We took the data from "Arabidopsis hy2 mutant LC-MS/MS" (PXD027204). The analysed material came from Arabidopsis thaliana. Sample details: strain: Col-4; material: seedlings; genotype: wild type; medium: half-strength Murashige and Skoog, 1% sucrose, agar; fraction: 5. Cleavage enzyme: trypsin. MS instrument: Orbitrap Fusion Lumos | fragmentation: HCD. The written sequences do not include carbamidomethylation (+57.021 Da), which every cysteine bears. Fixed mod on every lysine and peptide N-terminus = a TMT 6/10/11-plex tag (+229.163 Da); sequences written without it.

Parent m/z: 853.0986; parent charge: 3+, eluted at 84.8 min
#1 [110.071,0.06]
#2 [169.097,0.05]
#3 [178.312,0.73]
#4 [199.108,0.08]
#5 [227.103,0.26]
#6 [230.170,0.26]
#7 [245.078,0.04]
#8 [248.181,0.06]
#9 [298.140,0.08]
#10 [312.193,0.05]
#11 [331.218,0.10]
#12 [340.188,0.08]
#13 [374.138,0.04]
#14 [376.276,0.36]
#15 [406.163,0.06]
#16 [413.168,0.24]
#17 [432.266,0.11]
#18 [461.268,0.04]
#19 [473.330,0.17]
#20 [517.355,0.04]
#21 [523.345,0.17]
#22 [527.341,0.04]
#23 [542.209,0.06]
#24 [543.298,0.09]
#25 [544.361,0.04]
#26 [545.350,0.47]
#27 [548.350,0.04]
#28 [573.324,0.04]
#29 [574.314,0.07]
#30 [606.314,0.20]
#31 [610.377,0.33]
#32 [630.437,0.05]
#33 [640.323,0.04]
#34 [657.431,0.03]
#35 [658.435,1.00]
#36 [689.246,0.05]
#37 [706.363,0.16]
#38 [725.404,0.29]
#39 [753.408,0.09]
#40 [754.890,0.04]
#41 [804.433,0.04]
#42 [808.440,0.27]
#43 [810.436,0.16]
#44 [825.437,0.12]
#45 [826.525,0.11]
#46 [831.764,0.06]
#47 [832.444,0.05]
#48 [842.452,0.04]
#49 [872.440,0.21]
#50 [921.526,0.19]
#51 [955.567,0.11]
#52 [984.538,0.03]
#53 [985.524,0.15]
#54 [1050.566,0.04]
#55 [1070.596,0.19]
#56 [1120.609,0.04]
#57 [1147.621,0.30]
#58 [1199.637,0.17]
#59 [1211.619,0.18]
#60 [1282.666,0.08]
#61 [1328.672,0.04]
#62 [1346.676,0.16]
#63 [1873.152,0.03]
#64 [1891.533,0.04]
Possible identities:
1. TTILPAEDEM(ox)PEIM(ox)DSFK | confident
Mods: oxidation on M10 and oxidation on M14 | Formula: C106[13C]8H183N21[15N]2O38S2 | Calculated mass: 2556.2745 Da | Explained intensity: 74% | Cleavages seen: 15 of 17 | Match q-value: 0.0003 | Taxon: Arabidopsis thaliana | Observed mass: 2556.274 Da
What each peak is:
#1 [110.071,0.06] [?]
#2 [169.097,0.05] [PA internal]
#3 [178.312,0.73] [?]
#4 [199.108,0.08] [PE-CO internal]
#5 [227.103,0.26] [PE internal]
#6 [230.170,0.26] [intact tag]
#7 [245.078,0.04] [ED internal]
#8 [248.181,0.06] [?]
#9 [298.140,0.08] [PAE internal]
#10 [312.193,0.05] [?]
#11 [331.218,0.10] [b(1)+]
#12 [340.188,0.08] [PEI internal]
#13 [374.138,0.04] [EM(ox)P internal]
#14 [376.276,0.36] [y(1)+]
#15 [406.163,0.06] [?]
#16 [413.168,0.24] [PAED internal]
#17 [432.266,0.11] [b(2)+]
#18 [461.268,0.04] [?]
#19 [473.330,0.17] [?]
#20 [517.355,0.04] [a(3)+]
#21 [523.345,0.17] [y(2)+]
#22 [527.341,0.04] [b(3)-H2O+]
#23 [542.209,0.06] [PAEDE internal]
#24 [543.298,0.09] [?]
#25 [544.361,0.04] [?]
#26 [545.350,0.47] [b(3)+]
#27 [548.350,0.04] [?]
#28 [573.324,0.04] [?]
#29 [574.314,0.07] [y(8)-CH4SO++]
#30 [606.314,0.20] [y(8)++]
#31 [610.377,0.33] [y(3)+]
#32 [630.437,0.05] [a(4)+]
#33 [640.323,0.04] [?]
#34 [657.431,0.03] [?]
#35 [658.435,1.00] [b(4)+]
#36 [689.246,0.05] [PAEDEM(ox) internal]
#37 [706.363,0.16] [?]
#38 [725.404,0.29] [y(4)+]
#39 [753.408,0.09] [?]
#40 [754.890,0.04] [?]
#41 [804.433,0.04] [?]
#42 [808.440,0.27] [y(5)-CH4SO+]
#43 [810.436,0.16] [?]
#44 [825.437,0.12] [?]
#45 [826.525,0.11] [b(6)+]
#46 [831.764,0.06] [parent-CH4SO+++]
#47 [832.444,0.05] [?]
#48 [842.452,0.04] [?]
#49 [872.440,0.21] [y(5)+]
#50 [921.526,0.19] [y(6)-CH4SO+]
#51 [955.567,0.11] [b(7)+]
#52 [984.538,0.03] [?]
#53 [985.524,0.15] [y(6)+]
#54 [1050.566,0.04] [y(7)-CH4SO+]
#55 [1070.596,0.19] [b(8)+]
#56 [1120.609,0.04] [?]
#57 [1147.621,0.30] [y(8)-CH4SO+]
#58 [1199.637,0.17] [b(9)+]
#59 [1211.619,0.18] [y(8)+]
#60 [1282.666,0.08] [b(10)-CH4SO+]
#61 [1328.672,0.04] [b(10)-H2O+]
#62 [1346.676,0.16] [b(10)+]
#63 [1873.152,0.03] [?]
#64 [1891.533,0.04] [?]